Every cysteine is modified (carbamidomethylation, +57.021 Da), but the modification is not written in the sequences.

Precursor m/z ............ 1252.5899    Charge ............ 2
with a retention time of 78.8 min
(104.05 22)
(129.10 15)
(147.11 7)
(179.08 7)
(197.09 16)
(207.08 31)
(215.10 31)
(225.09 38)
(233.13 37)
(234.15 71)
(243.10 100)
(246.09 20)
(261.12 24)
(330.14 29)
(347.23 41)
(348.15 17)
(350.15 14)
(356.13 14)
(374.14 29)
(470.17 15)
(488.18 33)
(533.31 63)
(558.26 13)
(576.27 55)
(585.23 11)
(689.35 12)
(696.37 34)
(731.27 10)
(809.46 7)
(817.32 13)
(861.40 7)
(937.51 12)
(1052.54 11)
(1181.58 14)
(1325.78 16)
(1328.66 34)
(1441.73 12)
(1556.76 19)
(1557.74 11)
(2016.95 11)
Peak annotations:
y1	147.11
y2	234.15
y3	347.23
y4	533.31
y5	696.37
y6	809.46
y7	937.51
y8	1052.54
y9	1181.58
y10	1328.66
y11	1441.73
y12	1556.76
b2	243.10
b3	374.14
b4	488.18
b5	585.23
y1-H2O	129.10
b2-H2O	225.09
b3-H2O	356.13
b4-H2O	470.17
b6-NH3	731.27
b7-H2O	817.32
a2	215.10
internal PY-CO	233.13
internal MN	246.09
internal PY	261.12
internal PYS-H2O	330.14
internal PYS	348.15
internal YW	350.15
internal PYSLD	576.27
internal PYSLDI	689.35
imm. M	104.05
ID: (ac)-EAMNPYSLDIFEDQLYWISK
Confidence: 0.70
Runners-up: nothing close

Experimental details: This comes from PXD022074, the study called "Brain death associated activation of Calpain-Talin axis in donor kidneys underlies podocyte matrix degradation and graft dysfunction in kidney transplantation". Material from Homo sapiens was analysed. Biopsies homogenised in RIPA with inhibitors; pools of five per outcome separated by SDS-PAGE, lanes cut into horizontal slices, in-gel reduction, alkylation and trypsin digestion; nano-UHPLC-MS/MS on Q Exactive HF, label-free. Recorded for this sample: run type: fraction series; material: kidney cortex biopsy, pooled; fraction: gel slice 01. Enzymatic digestion was performed using trypsin. Run on Q Exactive HF.